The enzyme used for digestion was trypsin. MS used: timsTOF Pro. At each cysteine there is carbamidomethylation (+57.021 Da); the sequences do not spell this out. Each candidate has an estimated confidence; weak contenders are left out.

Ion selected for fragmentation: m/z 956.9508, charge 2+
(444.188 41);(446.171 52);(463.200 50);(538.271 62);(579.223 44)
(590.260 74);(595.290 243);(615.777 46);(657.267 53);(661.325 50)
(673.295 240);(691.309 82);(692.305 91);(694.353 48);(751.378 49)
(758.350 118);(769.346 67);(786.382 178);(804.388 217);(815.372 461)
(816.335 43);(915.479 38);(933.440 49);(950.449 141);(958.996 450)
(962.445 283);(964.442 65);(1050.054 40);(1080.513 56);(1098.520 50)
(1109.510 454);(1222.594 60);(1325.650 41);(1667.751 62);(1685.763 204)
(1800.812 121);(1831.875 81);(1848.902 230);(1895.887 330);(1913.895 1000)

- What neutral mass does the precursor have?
  That works out to 1911.887 Da: (m/z − 1.00728) × 2.

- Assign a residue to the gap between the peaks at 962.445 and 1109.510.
  It works out to 147.065, which fits phenylalanine (F) (residue mass 147.068).

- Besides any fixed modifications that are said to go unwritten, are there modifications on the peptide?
  Yes, namely oxidation on M4 and oxidation on M14.

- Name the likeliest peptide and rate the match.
  INSM(ox)QTIFFGYGPM(ox)FK (confidence 0.99)

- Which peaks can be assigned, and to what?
  444.188  b4-H2O
538.271  y4
590.260  b5
595.290  y5
673.295  b6-H2O
691.309  b6
694.353  y6-CH4SO
751.378  y7-CH4SO
758.350  y6
786.382  b7-H2O
804.388  b7
815.372  y7
933.440  b8-H2O
962.445  y8
1080.513  b9-H2O
1098.520  b9
1109.510  y9
1222.594  y10
1667.751  y14-H2O
1685.763  y14

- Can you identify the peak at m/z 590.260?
  What appears at m/z 590.260 is b5, namely the first 5 residues (INSMQ), charge 1+.

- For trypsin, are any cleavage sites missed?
  It has none.

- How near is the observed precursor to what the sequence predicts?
  Referenced to the computed m/z of 956.9522, the error is -1.5 ppm.